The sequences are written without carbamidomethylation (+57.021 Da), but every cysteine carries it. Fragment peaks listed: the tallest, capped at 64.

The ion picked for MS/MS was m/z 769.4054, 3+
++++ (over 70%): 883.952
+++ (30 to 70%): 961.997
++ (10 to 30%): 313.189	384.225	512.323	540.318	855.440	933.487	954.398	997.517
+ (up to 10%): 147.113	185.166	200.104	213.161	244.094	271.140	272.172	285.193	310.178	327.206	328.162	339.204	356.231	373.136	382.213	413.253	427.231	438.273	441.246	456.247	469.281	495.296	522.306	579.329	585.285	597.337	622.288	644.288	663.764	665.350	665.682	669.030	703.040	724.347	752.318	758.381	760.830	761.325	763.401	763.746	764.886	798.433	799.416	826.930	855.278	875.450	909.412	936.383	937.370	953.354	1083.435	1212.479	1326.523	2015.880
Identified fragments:
ion	m/z
y23++	883.95
y25++	962.00
y26++	997.52
y22++	855.44
b7	540.32
y24++	933.49
b5	384.23
b4	313.19
a7	512.32
y21++	826.93
b6	441.25
a4	285.19
a5	356.23
GVGG internal	271.14
b3	200.10
parent-H2O+++	763.40
b8	597.34
b8-H2O	579.33
y27+++	703.04
a6	413.25
b7-H2O	522.31
y1	147.11
Sequences that fit: {"AGALAGVGGGGPASAGAAGGTGGGGARPVK": "fairly high, 90%"}
Modifications: none; Molecular formula: C95H160N34O33; Calculated monoisotopic mass: 2305.1887 Da; Intensity explained: 74%; Cleavages seen: 8 of 29; Taxon: Homo sapiens; Observed mass: 2305.194 Da; Order taken from the database: A1-A3, G10-V29

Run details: The sample material stems from Homo sapiens. The digestion used trypsin. The fragments were produced by HCD.